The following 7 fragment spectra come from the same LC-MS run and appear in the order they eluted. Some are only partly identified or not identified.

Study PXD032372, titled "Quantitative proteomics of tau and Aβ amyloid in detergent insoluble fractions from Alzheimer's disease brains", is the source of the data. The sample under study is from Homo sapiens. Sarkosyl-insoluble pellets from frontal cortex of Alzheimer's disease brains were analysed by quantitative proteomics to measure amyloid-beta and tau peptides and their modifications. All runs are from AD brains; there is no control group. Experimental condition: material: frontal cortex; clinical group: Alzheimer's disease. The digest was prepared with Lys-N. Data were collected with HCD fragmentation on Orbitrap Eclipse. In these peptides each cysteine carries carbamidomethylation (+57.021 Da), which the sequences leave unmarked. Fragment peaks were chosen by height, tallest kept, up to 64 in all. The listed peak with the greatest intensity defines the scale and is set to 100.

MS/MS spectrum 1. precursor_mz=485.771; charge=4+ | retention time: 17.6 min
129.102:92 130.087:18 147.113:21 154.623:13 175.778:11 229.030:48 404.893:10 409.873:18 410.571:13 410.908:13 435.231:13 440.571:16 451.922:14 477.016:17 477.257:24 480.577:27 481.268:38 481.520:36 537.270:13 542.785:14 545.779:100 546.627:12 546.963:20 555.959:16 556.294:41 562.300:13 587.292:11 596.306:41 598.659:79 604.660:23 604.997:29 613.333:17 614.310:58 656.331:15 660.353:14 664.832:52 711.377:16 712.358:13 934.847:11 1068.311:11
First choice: unidentified

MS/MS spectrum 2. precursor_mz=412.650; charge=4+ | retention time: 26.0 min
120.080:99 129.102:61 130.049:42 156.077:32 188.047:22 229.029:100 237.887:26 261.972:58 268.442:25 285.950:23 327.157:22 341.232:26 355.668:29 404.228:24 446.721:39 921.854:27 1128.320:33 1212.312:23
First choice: unidentified

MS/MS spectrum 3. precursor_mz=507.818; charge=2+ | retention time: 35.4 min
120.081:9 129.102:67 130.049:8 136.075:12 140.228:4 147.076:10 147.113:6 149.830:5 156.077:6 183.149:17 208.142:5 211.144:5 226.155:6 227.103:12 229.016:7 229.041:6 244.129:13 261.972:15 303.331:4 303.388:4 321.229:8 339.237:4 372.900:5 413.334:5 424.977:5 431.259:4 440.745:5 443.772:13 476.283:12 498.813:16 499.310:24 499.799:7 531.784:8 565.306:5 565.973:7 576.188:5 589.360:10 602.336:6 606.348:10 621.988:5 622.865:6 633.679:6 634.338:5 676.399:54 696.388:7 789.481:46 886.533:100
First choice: KPLSITVRT
How sure: fairly high
Also possible: -
What each peak is:
  476.283 y4+
  589.360 y5+
  676.399 y6+
  789.481 y7+
  886.533 y8+
  443.772 y8++
  226.155 b2+
  339.237 b3+
  208.142 b2-H2O+
  321.229 b3-H2O+
  498.813 parent-H2O++
  499.310 parent-NH3++
  183.149 PL-CO internal
  211.144 PL internal

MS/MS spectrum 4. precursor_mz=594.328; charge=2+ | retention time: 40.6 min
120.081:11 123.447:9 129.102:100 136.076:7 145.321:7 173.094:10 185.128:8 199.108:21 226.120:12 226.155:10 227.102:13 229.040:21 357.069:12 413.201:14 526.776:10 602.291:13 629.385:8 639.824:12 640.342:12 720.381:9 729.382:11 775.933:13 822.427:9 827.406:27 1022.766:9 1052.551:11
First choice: unidentified

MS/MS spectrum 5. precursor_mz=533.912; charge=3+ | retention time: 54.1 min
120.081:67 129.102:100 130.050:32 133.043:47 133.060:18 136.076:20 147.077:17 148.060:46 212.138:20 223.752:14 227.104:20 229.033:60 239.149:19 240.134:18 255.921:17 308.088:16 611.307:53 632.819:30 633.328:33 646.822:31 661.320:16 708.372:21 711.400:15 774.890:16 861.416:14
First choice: KQFLDFGRDNACE
How sure: fairly high
Also possible: -
What each peak is:
  148.060 y1+
  308.088 y2+
  611.307 b10++
  646.822 b11++
  130.050 y1-H2O+
  239.149 b2-H2O+
  240.134 b2-NH3+
  120.081 b2-H2O++
  133.043 Imm-C(cam)

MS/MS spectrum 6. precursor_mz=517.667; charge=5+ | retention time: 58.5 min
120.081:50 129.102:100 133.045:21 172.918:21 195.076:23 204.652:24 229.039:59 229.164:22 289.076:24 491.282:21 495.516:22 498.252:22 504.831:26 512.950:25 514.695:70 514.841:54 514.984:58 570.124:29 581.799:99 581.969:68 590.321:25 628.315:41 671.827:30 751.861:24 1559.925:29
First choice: none found

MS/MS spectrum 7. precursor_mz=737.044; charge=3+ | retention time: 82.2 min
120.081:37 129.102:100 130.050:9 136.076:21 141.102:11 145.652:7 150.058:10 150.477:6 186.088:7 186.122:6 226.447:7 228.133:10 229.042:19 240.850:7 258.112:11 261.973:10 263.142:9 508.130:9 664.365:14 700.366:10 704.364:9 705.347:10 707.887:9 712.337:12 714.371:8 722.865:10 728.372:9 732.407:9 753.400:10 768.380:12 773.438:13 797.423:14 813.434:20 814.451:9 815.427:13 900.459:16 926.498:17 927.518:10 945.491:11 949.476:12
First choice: KKNGQLAASVETAGDSELFLM
How sure: fairly high
Also possible: -
What each peak is:
  150.058 y1+
  263.142 y2+
  129.102 b2++
  186.122 b3++
  900.459 b18++
  120.081 Imm-F